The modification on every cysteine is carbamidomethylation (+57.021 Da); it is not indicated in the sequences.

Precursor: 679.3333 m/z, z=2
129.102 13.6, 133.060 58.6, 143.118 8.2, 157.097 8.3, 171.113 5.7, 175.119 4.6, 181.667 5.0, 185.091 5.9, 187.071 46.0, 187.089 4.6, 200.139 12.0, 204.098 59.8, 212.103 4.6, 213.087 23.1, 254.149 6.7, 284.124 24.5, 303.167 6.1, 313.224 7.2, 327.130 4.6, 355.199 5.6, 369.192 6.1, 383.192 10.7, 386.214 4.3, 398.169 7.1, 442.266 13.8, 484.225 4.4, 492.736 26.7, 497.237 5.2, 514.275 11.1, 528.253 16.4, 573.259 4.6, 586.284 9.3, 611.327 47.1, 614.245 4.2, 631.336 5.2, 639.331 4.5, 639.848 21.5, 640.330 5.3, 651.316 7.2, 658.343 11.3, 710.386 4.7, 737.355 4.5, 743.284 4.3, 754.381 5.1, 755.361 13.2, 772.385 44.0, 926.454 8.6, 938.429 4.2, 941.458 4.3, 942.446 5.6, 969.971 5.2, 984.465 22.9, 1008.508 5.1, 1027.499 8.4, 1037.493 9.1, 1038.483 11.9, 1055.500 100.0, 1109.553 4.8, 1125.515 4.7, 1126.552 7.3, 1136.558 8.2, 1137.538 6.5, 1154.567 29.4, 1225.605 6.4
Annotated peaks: 133.060 y1, 204.098 y2, 303.167 y3, 586.284 y6, 200.139 b2, 313.224 b3, 442.266 b4, 658.343 b6, 772.385 b7, 984.465 b9, 492.736 b9++, 1055.500 b10, 528.253 b10++, 1154.567 b11, 1225.605 b12, 187.071 y2-NH3, 640.330 b6-H2O, 755.361 b7-NH3, 484.225 b9-NH3++, 1037.493 b10-H2O, 1038.483 b10-NH3, 1136.558 b11-H2O, 1137.538 b11-NH3, 1027.499 a10, 143.118 internal AV-CO, 171.113 internal AV, 185.091 internal PD-CO, 212.103 internal NP, 213.087 internal PD, 284.124 internal PDA, 327.130 internal NPD, 383.192 internal PDAV, 398.169 internal NPDA
Candidate: AKIESENPDAVAN
Match confidence: 98%
Modified residues: none; Formula: C56H92N16O23; Monoisotopic mass: 1356.6521 Da; Mass error: -0.1 ppm; Explained intensity: 73%; Source protein: Meromycolate extension acyl carrier protein (acpM, P9WQF3); Location: 93-105; Taxon: Mycobacterium tuberculosis; Precursor neutral mass: 1356.652 Da; Termini: one end was not made by the enzyme; Stretches of unproven order: A1-K2, S5-E6, P8-D9

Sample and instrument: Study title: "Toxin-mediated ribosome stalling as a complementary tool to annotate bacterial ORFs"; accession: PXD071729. Sampled organism(s): Mycobacterium tuberculosis H37Rv. Peptides were produced with trypsin as the protease. Which instrument? Orbitrap Eclipse.